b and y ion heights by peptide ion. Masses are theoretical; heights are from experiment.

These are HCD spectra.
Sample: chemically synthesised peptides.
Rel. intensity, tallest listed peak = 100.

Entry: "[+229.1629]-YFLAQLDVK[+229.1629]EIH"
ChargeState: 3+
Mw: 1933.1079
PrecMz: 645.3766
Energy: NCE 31
peakList:
  156.08: 100  # y1
  269.16: 21  # y2
  378.23: 5  # y4^2
  393.23: 5  # b1
  398.20: 7  # y3
  427.77: 19  # y5^2
  485.28: 7  # y6^2
  540.30: 12  # b2
  541.82: 5  # y7^2
  605.85: 1  # y8^2
  641.37: 2  # y9^2
  653.39: 29  # b3
  724.42: 32  # b4
  755.46: 14  # y4
  768.96: 22  # b9^2
  771.45: 4  # y11^2
  833.48: 89  # b10^2
  852.48: 32  # b5
  854.53: 7  # y5
  890.03: 63  # b11^2
  965.57: 4  # b6
  969.56: 11  # y6
  1080.59: 15  # b7
  1082.64: 5  # y7
  1179.66: 2  # b8

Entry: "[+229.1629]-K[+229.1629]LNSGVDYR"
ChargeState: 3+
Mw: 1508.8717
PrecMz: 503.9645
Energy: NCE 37
peakList:
  175.12: 21  # y1
  294.22: 5  # b1^2
  338.18: 100  # y2
  350.76: 4  # b2^2
  407.78: 8  # b3^2
  451.30: 5  # b4^2
  479.81: 21  # b5^2
  529.34: 8  # b6^2
  586.86: 94  # b7^2
  609.30: 2  # y5
  668.39: 5  # b8^2
  696.33: 4  # y6
  810.37: 4  # y7
  923.46: 5  # y8
  1172.70: 1  # b7

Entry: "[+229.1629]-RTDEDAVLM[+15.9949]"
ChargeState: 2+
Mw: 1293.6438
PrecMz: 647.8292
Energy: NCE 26
peakList:
  166.05: 56  # y1
  279.14: 45  # y2
  366.20: 4  # b4^2
  378.21: 3  # y3
  423.71: 44  # b5^2
  449.24: 3  # y4
  459.23: 20  # b6^2
  508.76: 68  # b7^2
  565.31: 100  # b8^2
  602.35: 18  # b3
  693.31: 4  # y6
  846.42: 25  # b5
  917.45: 23  # b6
  1016.52: 63  # b7
  1129.61: 38  # b8

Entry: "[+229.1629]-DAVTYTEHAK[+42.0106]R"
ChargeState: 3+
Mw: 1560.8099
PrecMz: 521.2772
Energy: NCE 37
peakList:
  175.12: 18  # y1
  277.16: 68  # y4^2
  341.69: 6  # y5^2
  345.22: 11  # y2
  392.21: 25  # y6^2
  416.26: 63  # y3
  473.74: 12  # y7^2
  515.30: 93  # b3
  524.26: 8  # y8^2
  553.32: 93  # y4
  573.79: 11  # b8^2
  609.30: 8  # b9^2
  616.35: 100  # b4
  682.36: 53  # y5
  694.36: 5  # b10^2
  779.41: 33  # b5
  783.41: 60  # y6
  880.46: 16  # b6
  946.47: 19  # y7
  1009.50: 21  # b7
  1047.52: 10  # y8

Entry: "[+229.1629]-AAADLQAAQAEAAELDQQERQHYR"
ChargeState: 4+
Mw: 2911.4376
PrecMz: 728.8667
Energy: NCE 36
peakList:
  175.12: 9  # y1
  301.21: 3  # b1
  338.18: 3  # y2
  372.24: 5  # b2
  380.20: 1  # y5^2
  443.28: 7  # b3
  475.24: 3  # y3
  558.31: 100  # b4
  572.78: 23  # y8^2
  603.30: 3  # y4
  630.30: 3  # y9^2
  671.39: 33  # b5
  686.84: 7  # y10^2
  751.36: 6  # y11^2
  759.40: 3  # y5
  786.88: 12  # y12^2
  799.45: 21  # b6
  822.40: 19  # y13^2
  870.49: 11  # b7
  886.92: 21  # y14^2
  922.44: 28  # y15^2
  941.53: 9  # b8
  986.47: 14  # y16^2
  1021.99: 13  # y17^2
  1057.50: 10  # y18^2
  1144.56: 2  # y8

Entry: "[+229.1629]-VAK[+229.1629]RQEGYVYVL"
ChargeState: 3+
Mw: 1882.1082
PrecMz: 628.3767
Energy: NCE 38
peakList:
  132.10: 30  # y1
  231.17: 31  # y2
  329.24: 8  # b1
  379.27: 2  # b3^2
  400.28: 2  # b2
  457.32: 4  # b4^2
  521.35: 2  # b5^2
  585.87: 13  # b6^2
  614.38: 14  # b7^2
  695.91: 95  # b8^2
  745.45: 100  # b9^2
  826.98: 42  # b10^2
  876.51: 2  # b11^2
  1390.82: 1  # b8